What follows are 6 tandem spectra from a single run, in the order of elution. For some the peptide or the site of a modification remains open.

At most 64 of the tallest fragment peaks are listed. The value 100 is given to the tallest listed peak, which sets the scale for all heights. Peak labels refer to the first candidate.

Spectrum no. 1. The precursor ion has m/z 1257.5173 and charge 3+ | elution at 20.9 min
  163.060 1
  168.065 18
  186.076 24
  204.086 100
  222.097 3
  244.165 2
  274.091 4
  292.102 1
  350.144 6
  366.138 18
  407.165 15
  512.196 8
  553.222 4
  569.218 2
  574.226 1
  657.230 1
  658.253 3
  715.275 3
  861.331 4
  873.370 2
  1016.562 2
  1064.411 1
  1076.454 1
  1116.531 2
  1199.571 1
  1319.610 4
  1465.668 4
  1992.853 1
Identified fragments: 168.065 ox HexNAc-2H2O; 186.076 ox HexNAc-H2O; 204.086 ox HexNAc; 244.165 y2+; 274.091 ox NeuAc-H2O; 292.102 ox NeuAc; 366.138 ox HexHexNAc; 512.196 ox HexHexNAcFuc; 574.226 b5+; 657.230 ox HexHexNAcNeuAc; 873.370 b8+; 1116.531 Y0+; 1319.610 Y1+; 1465.668 Y1+Fuc+
ID: NEC(+57.02)GILADPK with an N-glycan of about 2653 Da, composition not settled, taking the precursor as the M+1 isotope peak (confidence 90%)
Precursor neutral mass: 3769.530 Da

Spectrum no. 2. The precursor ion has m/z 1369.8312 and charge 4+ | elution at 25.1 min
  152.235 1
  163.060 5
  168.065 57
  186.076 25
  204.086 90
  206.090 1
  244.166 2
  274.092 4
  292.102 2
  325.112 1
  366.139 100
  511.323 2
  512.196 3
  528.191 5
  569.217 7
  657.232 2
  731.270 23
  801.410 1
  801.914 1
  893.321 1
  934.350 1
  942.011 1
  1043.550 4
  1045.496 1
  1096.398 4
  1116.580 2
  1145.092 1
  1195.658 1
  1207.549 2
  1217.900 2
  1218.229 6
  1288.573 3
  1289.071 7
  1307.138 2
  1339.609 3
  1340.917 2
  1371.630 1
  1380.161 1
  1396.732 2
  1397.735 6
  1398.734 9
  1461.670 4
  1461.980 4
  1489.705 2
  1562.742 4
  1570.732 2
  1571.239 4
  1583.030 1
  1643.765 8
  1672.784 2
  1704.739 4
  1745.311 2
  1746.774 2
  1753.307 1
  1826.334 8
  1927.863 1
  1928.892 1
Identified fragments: no ion series assigned
ID: unidentified
Precursor neutral mass: 5475.296 Da

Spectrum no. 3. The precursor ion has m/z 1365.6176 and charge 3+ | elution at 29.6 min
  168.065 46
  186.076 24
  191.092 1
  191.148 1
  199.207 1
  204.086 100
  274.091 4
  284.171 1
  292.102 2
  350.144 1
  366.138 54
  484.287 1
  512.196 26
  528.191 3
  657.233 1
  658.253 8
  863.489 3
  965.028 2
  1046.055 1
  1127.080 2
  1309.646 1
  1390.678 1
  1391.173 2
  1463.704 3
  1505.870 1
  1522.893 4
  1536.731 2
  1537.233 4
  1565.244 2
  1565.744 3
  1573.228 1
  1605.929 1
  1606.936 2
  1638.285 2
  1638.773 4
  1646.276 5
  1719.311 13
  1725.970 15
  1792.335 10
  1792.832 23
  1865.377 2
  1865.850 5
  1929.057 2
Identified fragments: no ion series assigned
ID: none found
Precursor neutral mass: 4093.831 Da

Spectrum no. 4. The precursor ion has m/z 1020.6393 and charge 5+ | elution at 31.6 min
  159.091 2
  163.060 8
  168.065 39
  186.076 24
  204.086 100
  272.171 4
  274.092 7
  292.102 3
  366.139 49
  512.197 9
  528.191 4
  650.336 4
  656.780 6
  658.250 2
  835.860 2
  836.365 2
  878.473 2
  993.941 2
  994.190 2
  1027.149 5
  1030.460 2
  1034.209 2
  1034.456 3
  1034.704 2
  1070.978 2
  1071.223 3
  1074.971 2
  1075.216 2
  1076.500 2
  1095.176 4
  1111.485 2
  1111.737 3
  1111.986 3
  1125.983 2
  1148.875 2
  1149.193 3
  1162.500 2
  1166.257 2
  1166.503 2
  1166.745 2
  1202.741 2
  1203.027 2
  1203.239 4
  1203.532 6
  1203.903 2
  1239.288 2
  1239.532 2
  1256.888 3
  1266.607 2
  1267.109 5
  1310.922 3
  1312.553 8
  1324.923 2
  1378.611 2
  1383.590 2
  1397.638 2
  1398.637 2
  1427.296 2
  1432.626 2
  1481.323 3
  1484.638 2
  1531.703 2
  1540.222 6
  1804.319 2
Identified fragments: 159.091 Imm-W; 168.065 ox HexNAc-2H2O; 186.076 ox HexNAc-H2O; 204.086 ox HexNAc; 274.092 ox NeuAc-H2O; 292.102 ox NeuAc; 366.139 ox HexHexNAc; 512.197 ox HexHexNAcFuc; 528.191 ox Hex2HexNAc; 650.336 y6+; 656.780 y12++; 835.860 y15++; 836.365 y15++ iso1; 878.473 b9+; 1027.149 Y1+++; 1256.888 Y5+++; 1312.553 y12+; 1383.590 y13+; 1484.638 y14+; 1540.222 Y1++
ID: AEIHGGSLIN(+2221.79)LTWTAPGDDYDHGTAHK as its M+1 isotope (confidence 90%)
Bond coverage: 6 of 26; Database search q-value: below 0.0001; Precursor neutral mass: 5098.160 Da (M+1 peak)

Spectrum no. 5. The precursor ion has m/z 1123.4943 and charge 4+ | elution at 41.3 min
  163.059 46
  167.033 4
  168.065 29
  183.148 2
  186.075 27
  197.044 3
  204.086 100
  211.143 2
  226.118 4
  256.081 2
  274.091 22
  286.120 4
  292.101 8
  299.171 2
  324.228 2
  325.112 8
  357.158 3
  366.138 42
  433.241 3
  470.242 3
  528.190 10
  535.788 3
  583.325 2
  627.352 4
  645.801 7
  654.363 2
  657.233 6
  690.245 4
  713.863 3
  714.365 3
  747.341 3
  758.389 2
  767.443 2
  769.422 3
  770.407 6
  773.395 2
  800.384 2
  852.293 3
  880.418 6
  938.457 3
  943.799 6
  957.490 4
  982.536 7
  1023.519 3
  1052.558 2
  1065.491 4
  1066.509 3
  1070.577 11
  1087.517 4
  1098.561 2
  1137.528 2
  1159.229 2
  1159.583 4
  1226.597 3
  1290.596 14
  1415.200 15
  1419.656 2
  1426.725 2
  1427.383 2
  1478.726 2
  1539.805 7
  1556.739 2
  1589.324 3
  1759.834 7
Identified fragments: 168.065 ox HexNAc-2H2O; 183.148 int. PL-CO; 186.075 ox HexNAc-H2O; 204.086 ox HexNAc; 211.143 int. PL; 226.118 int. PQ; 286.120 b3-H2O+; 324.228 int. PLL; 357.158 int. PMGA; 366.138 ox HexHexNAc; 433.241 y4+; 470.242 int. PMGAL; 528.190 ox Hex2HexNAc; 583.325 int. PLLMQ; 627.352 b6+; 654.363 int. PLLMQA; 758.389 b7+; 880.418 Y5++++; 943.799 Y1+++; 957.490 b9+; 1023.519 y10-CH4SO+; 1052.558 b10-H2O+; 1070.577 b10+; 1087.517 y10+; 1415.200 Y1++; 1426.725 b14+; 1539.805 b15+; 1556.739 y15+; 1759.834 Y5++
ID: MATPLLMQALPMGALPQGPM(+15.99)QNATK carrying about 1865 Da of N-glycan of unsettled composition (confidence 90%)
Precursor neutral mass: 4489.948 Da

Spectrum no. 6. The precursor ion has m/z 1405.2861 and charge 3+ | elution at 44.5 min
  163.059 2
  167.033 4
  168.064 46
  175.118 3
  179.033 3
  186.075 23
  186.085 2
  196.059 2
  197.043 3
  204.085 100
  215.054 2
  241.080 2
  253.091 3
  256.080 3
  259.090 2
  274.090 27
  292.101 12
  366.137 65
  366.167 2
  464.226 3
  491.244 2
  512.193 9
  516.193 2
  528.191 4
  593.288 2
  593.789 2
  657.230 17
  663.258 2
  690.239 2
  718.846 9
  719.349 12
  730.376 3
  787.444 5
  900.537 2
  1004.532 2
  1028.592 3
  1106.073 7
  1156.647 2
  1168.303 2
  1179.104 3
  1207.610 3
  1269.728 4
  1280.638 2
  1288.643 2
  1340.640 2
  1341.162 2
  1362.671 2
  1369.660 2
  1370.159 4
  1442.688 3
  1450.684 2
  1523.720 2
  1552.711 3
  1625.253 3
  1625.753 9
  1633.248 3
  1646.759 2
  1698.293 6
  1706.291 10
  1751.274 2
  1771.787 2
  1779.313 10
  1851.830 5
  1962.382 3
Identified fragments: 168.064 ox HexNAc-2H2O; 175.118 y1+; 186.075 ox HexNAc-H2O; 186.085 int. NA; 204.085 ox HexNAc; 253.091 b2+; 274.090 ox NeuAc-H2O; 292.101 ox NeuAc; 366.137 ox HexHexNAc; 464.226 y4+; 512.193 ox HexHexNAcFuc; 528.191 ox Hex2HexNAc; 657.230 ox HexHexNAcNeuAc; 787.444 y7+; 1004.532 Y0++; 1028.592 y9+; 1106.073 Y1++; 1156.647 y10+; 1179.104 Y1+Fuc++; 1207.610 Y2++; 1269.728 y11+; 1280.638 Y2+Fuc++; 1288.643 Y3++; 1369.660 Y4++; 1370.159 Y4++ iso1; 1450.684 Y5++
ID: DHNATSILQQLPLLSAMR plus an N-glycan near 2206 Da; its composition is open (confidence 90%)
Precursor neutral mass: 4212.836 Da

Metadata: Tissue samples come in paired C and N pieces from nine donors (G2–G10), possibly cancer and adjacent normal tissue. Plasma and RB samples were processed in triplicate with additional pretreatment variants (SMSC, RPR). Digested with trypsin. The peptide ions were fragmented by HCD.